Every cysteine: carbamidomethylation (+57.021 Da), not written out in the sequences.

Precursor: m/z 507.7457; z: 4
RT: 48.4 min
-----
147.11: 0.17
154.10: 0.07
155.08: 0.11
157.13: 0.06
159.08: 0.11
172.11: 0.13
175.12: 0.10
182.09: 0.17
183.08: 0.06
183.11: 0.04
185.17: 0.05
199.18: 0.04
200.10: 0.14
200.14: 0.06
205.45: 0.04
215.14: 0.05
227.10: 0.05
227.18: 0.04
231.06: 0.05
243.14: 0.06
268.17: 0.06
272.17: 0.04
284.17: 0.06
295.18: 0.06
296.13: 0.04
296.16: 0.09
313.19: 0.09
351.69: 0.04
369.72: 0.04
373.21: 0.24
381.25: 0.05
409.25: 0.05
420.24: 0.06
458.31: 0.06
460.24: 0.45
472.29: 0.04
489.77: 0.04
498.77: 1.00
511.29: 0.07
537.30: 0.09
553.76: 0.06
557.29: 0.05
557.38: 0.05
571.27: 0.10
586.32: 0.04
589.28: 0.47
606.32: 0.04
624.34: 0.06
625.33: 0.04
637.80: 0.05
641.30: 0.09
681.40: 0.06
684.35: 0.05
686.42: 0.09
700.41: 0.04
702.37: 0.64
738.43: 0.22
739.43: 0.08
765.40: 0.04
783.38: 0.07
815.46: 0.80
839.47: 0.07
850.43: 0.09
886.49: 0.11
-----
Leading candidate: SAIKDAEEDDDTGGINLHK
Certainty: good
PTMs: none | Calculated monoisotopic mass: 2026.9443 Da | Precursor error: +4.6 ppm | Intensity explained: 12% | Backbone bonds with an ion: 8 of 18 | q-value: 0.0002 | Protein match: Probable ATP-dependent RNA helicase DDX10 (DDX10, Q13206) | Organism: Homo sapiens | Observed mass: 2026.954 Da | Order not shown by the fragments: S1-A2, I3-A6, E7-D11, G14-I15, N16-L17
Assigned peaks: 147.11 -> y1, 284.17 -> y2, 511.29 -> y4, 681.40 -> y6, 738.43 -> y7, 369.72 -> y7^2+, 839.47 -> y8, 420.24 -> y8^2+, 159.08 -> b2, 586.32 -> b6

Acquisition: The biological material was derived from Homo sapiens. Experimental condition: material: cells; extract: anti-Flag immunoprecipitation. Digested with trypsin. The instrument was Q Exactive HF, and the fragmentation method was HCD.